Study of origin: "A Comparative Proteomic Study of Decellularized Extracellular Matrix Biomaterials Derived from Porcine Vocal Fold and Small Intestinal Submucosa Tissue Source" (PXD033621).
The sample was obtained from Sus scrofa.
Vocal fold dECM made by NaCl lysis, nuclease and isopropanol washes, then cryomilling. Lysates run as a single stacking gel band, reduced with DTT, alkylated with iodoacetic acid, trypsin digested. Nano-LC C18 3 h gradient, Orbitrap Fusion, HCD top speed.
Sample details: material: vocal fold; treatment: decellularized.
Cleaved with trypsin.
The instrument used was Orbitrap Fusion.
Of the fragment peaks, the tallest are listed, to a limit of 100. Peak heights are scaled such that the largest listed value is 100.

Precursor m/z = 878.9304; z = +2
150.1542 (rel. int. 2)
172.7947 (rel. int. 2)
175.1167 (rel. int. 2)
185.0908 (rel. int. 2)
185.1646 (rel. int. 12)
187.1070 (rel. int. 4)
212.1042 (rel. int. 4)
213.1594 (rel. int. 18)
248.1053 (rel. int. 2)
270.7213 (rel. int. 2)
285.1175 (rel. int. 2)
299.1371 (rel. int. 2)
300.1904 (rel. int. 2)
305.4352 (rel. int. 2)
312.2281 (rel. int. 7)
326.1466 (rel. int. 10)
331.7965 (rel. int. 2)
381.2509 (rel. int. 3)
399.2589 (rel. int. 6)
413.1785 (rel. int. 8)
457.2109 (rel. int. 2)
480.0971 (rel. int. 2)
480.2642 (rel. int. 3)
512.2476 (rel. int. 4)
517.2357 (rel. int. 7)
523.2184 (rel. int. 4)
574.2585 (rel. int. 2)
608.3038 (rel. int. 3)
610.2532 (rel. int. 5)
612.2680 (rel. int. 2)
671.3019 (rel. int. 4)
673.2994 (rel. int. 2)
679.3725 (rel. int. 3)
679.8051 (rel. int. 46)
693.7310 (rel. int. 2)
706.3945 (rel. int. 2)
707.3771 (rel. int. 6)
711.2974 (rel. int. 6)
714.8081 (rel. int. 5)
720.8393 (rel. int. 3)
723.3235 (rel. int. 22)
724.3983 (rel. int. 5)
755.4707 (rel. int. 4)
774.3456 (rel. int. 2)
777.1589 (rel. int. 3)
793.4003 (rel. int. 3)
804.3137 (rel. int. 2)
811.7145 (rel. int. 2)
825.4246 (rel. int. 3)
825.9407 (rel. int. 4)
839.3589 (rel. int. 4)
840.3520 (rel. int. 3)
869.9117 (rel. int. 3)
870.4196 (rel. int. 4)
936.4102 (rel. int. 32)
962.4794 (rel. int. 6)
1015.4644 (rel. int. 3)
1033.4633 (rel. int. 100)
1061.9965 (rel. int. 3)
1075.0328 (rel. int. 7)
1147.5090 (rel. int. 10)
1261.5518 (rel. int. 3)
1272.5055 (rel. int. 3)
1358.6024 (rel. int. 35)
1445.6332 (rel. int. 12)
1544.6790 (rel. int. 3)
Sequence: VLVSPNNPPGATSSC(+58.01)QK (confident)
Modified residues: carboxymethylation on C15
Calculated monoisotopic mass: 1755.8461 Da
Error: +0.1 ppm
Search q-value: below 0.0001
Precursor neutral mass: 1755.846 Da
Order taken from the database: V1-L2, G10-A11, S14-K17
Interpreted peaks: 185.0908 (internal SP), 185.1646 (a2+), 187.1070 (internal VS), 212.1042 (internal PN), 213.1594 (b2+), 299.1371 (internal SPN), 300.1904 (internal LVS), 312.2281 (b3+), 326.1466 (internal PNN), 381.2509 (b4-H2O+), 399.2589 (b4+), 413.1785 (internal SPNN), 517.2357 (y10++), 523.2184 (y4+), 574.2585 (y11++), 610.2532 (y5+), 679.8051 (y13++), 706.3945 (b7-H2O+), 707.3771 (b7-NH3+), 711.2974 (y6+), 714.8081 (y14-NH3++), 723.3235 (y14++), 724.3983 (b7+), 839.3589 (y8+), 870.4196 (prec-NH3++), 936.4102 (y9+), 1015.4644 (y10-H2O+), 1033.4633 (y10+), 1147.5090 (y11+), 1261.5518 (y12+), 1358.6024 (y13+), 1445.6332 (y14+)